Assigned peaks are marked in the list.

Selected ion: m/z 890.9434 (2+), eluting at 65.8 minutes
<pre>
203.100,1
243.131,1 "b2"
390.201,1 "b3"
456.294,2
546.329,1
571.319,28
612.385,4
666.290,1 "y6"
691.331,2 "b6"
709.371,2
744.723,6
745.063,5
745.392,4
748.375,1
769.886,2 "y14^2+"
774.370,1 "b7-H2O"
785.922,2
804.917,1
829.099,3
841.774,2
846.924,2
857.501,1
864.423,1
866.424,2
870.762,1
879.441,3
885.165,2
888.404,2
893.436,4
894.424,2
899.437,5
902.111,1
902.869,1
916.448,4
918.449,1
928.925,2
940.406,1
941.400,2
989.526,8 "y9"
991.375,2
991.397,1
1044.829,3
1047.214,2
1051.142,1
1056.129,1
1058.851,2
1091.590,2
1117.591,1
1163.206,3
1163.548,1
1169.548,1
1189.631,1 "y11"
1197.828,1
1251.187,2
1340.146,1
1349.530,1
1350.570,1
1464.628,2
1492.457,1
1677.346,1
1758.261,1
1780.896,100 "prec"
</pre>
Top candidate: LEFSDVTPLLTDTDSK
Confidence: 0.90
Could also be: none close
Chemical formula: C78H125N17O30; Theoretical neutral mass: 1779.8778 Da; Error: -3.1 ppm; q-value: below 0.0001; Protein match: Glutamyl-tRNA(Gln) amidotransferase subunit E (gatE, A0A1R4A958); Protein positions: 270-285; Species: Cuniculiplasma divulgatum

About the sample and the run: Organism(s): Cuniculiplasma divulgatum. The sample: strain: S5 (JCM 30642T); material: cells; medium: modified DSMZ medium 88. Protein cleavage by trypsin.